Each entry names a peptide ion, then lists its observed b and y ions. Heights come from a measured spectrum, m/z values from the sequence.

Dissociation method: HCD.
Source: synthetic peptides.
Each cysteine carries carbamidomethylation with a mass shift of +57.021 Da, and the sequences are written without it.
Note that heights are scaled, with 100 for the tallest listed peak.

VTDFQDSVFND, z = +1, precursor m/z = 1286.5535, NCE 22
248.088	1	y2
316.150	2	b3
395.156	4	y3
463.219	4	b4
494.225	1	y4
581.257	5	y5
591.277	16	b5
696.284	10	y6
706.304	27	b6
793.336	33	b7
824.342	12	y7
892.405	100	b8
971.411	8	y8
1039.473	46	b9
1086.438	4	y9
1153.516	25	b10

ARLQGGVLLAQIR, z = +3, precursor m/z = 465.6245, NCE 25
175.119	4	y1
208.634	1	y3^2+
228.146	1	b2
235.148	1	b4^2+
244.153	2	y4^2+
288.203	6	y2
292.169	4	b6^2+
300.695	10	y5^2+
341.230	1	b3
341.703	8	b7^2+
357.237	10	y6^2+
398.245	11	b8^2+
416.262	21	y3
454.787	3	b9^2+
469.288	3	b4
487.299	100	y4
490.306	1	b10^2+
526.310	2	b5
554.335	1	b11^2+
583.331	30	b6
600.383	84	y5
682.399	92	b7
713.467	29	y6
795.484	48	b8
812.535	1	y7
908.568	4	b9
926.578	1	y9
979.605	1	b10
1107.663	1	b11

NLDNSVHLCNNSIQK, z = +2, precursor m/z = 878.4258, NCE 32
147.113	29	y1
228.134	54	b2
275.171	43	y2
343.161	23	b3
388.255	15	y3
457.204	10	b4
475.287	14	y4
544.236	23	b5
557.277	30	y9^2+
589.330	8	y5
641.286	5	b11^2+
643.305	7	b6
650.327	8	y11^2+
684.802	18	b12^2+
703.373	13	y6
707.349	23	y12^2+
764.862	31	y13^2+
780.363	39	b7
863.404	55	y7
893.448	34	b8
976.488	61	y8
1053.478	17	b9
1113.547	100	y9
1167.521	6	b10
1212.615	26	y10
1281.564	13	b11
1299.647	12	y11
1368.596	23	b12
1413.690	14	y12
1481.680	14	b13
1528.717	18	y13
1609.739	7	b14

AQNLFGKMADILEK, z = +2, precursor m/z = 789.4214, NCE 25
147.113	35	y1
200.103	30	b2
276.155	36	y2
314.146	39	b3
389.239	30	y3
427.230	47	b4
502.324	54	y4
538.763	4	b10^2+
574.298	21	b5
595.305	12	b11^2+
617.350	5	y5
631.320	3	b6
632.852	11	y11^2+
651.847	9	b12^2+
688.388	16	y6
689.874	68	y12^2+
716.369	10	b13^2+
753.903	9	y13^2+
819.428	35	y7
890.455	12	b8
947.523	15	y8
961.492	5	b9
1004.544	100	y9
1076.519	52	b10
1151.613	84	y10
1189.603	24	b11
1264.697	31	y11
1302.688	25	b12
1378.740	17	y12
1431.730	20	b13

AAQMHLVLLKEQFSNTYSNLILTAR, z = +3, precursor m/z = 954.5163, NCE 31
136.074	62	immonium Y
175.119	69	y1
246.156	24	y2
271.140	38	b3
347.204	37	y3
402.181	19	b4
460.288	66	y4
539.240	47	b5
573.372	27	y5
617.852	30	b11^2+
652.324	83	b6
686.456	19	y6
751.392	83	b7
798.932	25	b14^2+
800.499	37	y7
864.476	80	b8
887.531	84	y8
977.560	71	b9
1050.594	100	y9
1151.642	69	y10
1230.684	22	y21^2+
1265.685	53	y11
1352.717	89	y12
1499.785	60	y13

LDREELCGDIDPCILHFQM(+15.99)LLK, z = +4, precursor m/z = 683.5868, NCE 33
147.113	12	y1
229.118	13	b2
260.197	8	y2
322.156	5	b5^2+
373.281	3	y3
378.698	5	b6^2+
385.219	4	b3
458.713	6	b7^2+
466.755	3	y7^2+
472.589	11	y11^3+
487.224	2	b8^2+
514.262	5	b4
520.316	3	y4
523.297	1	y8^2+
544.737	9	b9^2+
643.305	68	b5
648.375	5	y5
659.319	2	y16^3+
659.854	6	y10^2+
708.381	100	y11^2+
756.389	64	b6
765.894	22	y12^2+
795.443	9	y6
822.436	9	y13^2+
873.419	1	y21^3+
879.950	5	y14^2+
908.460	16	y15^2+
916.419	8	b7
932.502	15	y7
973.441	5	b8
988.476	5	y16^2+
1045.586	10	y8
1088.468	27	b9
1158.670	2	y9
1316.579	3	b11
1415.754	4	y11

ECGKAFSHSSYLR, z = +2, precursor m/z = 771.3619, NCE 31
175.119	20	y1
288.203	3	y2
290.081	16	b2
347.102	6	b3
451.266	4	y3
475.197	5	b4
534.267	5	y9^2+
538.298	14	y4
546.232	21	b10^2+
546.234	21	b5
598.315	17	y10^2+
625.330	29	y5
626.825	36	y11^2+
693.302	10	b6
706.841	37	y12^2+
780.334	4	b7
849.421	63	y7
917.393	5	b8
996.490	83	y8
1067.527	100	y9
1195.622	5	y10
1252.643	22	y11
1367.605	5	b12

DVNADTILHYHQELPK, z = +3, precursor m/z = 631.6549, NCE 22
215.103	18	b2
244.166	3	y2
329.146	7	b3
400.183	1	b4
582.812	1	y9^2+
639.354	3	y10^2+
689.878	6	y11^2+
747.391	20	y12^2+
782.910	24	y13^2+
825.400	1	b14^2+
839.931	100	y14^2+

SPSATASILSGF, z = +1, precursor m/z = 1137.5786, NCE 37
166.086	19	y1
185.092	100	b2
223.108	18	y2
272.124	56	b3
310.140	14	y3
343.161	67	b4
423.224	3	y4
444.209	68	b5
515.246	58	b6
602.278	34	b7
715.362	5	b8

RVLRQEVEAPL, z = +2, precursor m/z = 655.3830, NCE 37
132.102	1	y1
229.155	100	y2
256.177	2	b2
300.192	8	y3
327.214	2	b5^2+
369.261	3	b3
391.735	28	b6^2+
441.269	7	b7^2+
505.791	79	b8^2+
525.362	5	b4
541.309	21	b9^2+
589.836	10	b10^2+
782.463	2	b6
881.532	2	b7
941.505	2	y8
1010.574	6	b8
1054.589	5	y9
1081.611	5	b9
1153.658	6	y10

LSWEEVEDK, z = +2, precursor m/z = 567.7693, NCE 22
147.113	9	y1
201.123	70	b2
262.140	10	y2
387.203	5	b3
391.182	9	y3
467.711	100	y7^2+
490.251	13	y4
511.227	15	y8^2+
516.245	8	b4
619.293	24	y5
645.288	3	b5
748.336	39	y6
934.415	83	y7
1021.447	51	y8

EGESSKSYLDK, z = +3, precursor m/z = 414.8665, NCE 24
147.113	23	y1
187.071	6	b2
262.140	18	y2
375.224	46	y3
377.211	16	y6^2+
420.727	50	y7^2+
464.243	100	y8^2+
528.764	12	y9^2+
538.287	14	y4
557.275	30	y10^2+
625.319	23	y5

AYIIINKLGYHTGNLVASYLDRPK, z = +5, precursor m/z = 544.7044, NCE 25
147.113	3	y1
200.637	14	y3^2+
235.108	100	b2
244.166	6	y2
314.692	11	y5^2+
348.192	19	b3
396.224	16	y6^2+
400.267	9	y3
439.740	29	y7^2+
461.276	6	b4
475.259	41	y8^2+
478.596	1	y13^3+
515.294	38	y4
524.283	5	y14^3+
524.793	9	y9^2+
597.644	12	y16^3+
628.378	44	y5
635.339	12	y17^3+
638.356	3	y11^2+
666.867	11	y12^2+
678.037	6	y18^3+
716.052	29	y19^3+
717.391	18	y13^2+
753.746	79	y20^3+
779.922	9	b14^2+
785.920	3	y14^2+
791.441	44	y6
836.464	10	b15^2+
878.473	19	y7
885.999	3	b16^2+
895.963	5	y16^2+
921.517	5	b17^2+
949.510	21	y8
952.505	4	y17^2+
1048.579	2	y9

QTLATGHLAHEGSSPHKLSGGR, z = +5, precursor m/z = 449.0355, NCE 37
175.119	18	y1
232.140	2	y2
289.162	11	y3
309.190	4	y6^2+
376.194	67	y4
377.720	12	y7^2+
426.246	19	y8^2+
450.229	11	y13^3+
489.278	100	y5
513.278	4	y10^2+
541.789	14	y11^2+
557.289	5	y16^3+
576.296	8	y17^3+
606.310	15	y12^2+
609.978	3	y18^3+
617.373	43	y6
633.658	3	y19^3+
652.323	3	b13^2+
674.839	15	y13^2+
710.358	15	y14^2+
754.432	14	y7
766.900	4	y15^2+
851.485	13	y8
1082.570	10	y11
1211.613	9	y12